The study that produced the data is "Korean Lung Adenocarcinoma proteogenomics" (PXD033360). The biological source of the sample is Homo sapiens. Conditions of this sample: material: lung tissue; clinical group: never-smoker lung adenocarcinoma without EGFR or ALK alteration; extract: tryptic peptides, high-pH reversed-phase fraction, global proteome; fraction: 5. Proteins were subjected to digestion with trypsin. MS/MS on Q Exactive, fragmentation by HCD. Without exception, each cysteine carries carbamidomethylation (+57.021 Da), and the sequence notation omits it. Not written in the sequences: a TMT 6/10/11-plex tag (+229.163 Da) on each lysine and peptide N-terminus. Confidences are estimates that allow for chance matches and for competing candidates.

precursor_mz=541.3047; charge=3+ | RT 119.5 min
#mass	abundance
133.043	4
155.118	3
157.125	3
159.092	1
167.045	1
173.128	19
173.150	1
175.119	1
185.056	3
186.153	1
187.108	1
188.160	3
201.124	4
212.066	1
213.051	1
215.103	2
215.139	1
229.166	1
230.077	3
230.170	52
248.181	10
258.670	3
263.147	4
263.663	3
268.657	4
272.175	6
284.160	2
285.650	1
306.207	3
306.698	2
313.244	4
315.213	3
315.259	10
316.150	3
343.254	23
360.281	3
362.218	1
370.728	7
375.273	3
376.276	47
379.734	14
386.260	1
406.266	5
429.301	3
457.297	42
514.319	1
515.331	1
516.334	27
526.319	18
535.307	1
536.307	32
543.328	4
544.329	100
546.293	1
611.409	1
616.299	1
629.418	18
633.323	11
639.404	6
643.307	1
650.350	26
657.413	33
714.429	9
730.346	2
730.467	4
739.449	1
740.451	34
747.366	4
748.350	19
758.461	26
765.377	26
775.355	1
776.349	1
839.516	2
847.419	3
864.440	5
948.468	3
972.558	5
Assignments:
m/z 376.276: y1 +K
m/z 536.307: y2 +C
m/z 268.657: y2^2
m/z 650.350: y3 +N
m/z 765.377: y4 +D
m/z 864.440: y5 +V
m/z 343.254: b1 +I
m/z 457.297: b2 +N
m/z 544.329: b3 +S
m/z 657.413: b4 +I
m/z 758.461: b5 +T
m/z 972.558: b7 +VD
m/z 633.323: y3-NH3
m/z 747.366: y4-H2O
m/z 748.350: y4-NH3
m/z 847.419: y5-NH3
m/z 948.468: y6-NH3
m/z 526.319: b3-H2O
m/z 639.404: b4-H2O
m/z 740.451: b5-H2O
m/z 839.516: b6-H2O
m/z 315.259: a1
m/z 429.301: a2
m/z 516.334: a3
m/z 629.418: a4
m/z 730.467: a5
m/z 535.307: prec-H2O^3
m/z 173.128: internal-SI-CO
m/z 187.108: internal-VD-CO
m/z 201.124: internal-SI
m/z 215.103: internal-VD
m/z 215.139: internal-IT
m/z 230.077: internal-DN
m/z 316.150: internal-TVD
m/z 133.043: imm. C(cam)
m/z 230.170: tag ion
Peptide candidates:
1. INSITVDNCK (prob. 0.99)
Modified residues: only the fixed ones; Molecular formula: C63[13C]8H122N16[15N]2O22S; Precursor error: +0.7 ppm; Matched intensity: 84%; Bonds covered: 9 of 9; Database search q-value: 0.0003; From protein: Adenylyl cyclase-associated protein 1 (CAP1, Q01518); Location: 367-376; Precursor neutral mass: 1620.892 Da